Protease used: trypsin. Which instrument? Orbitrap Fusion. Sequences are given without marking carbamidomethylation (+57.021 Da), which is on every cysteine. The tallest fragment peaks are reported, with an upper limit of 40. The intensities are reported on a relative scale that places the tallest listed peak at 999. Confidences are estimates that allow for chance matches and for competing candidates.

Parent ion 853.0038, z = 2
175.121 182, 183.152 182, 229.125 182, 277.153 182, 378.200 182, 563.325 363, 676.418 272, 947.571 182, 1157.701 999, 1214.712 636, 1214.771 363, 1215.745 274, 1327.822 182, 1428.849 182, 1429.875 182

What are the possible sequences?
1. YITLGPIATVLGLAFR (confidence 0.90)

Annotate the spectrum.
175.121 = y1 | 277.153 = b2 | 378.200 = b3 | 563.325 = y5 | 676.418 = y6 | 947.571 = y9 | 1157.701 = y11 | 1214.712 = y12 | 1327.822 = y13 | 1428.849 = y14

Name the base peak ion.
m/z 1157.701 is assigned as y11, that is, the last 11 residues (PIATVLGLAFR), charge 1+.

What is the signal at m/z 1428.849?
Ion y14 is the peak at m/z 1428.849: the last 14 residues (TLGPIATVLGLAFR), charge 1+.

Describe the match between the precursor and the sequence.
The mass error is -2.6 ppm, as the calculated m/z is 853.0060.

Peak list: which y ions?
y1, y5, y6, y9, y11, y12, y13 and y14.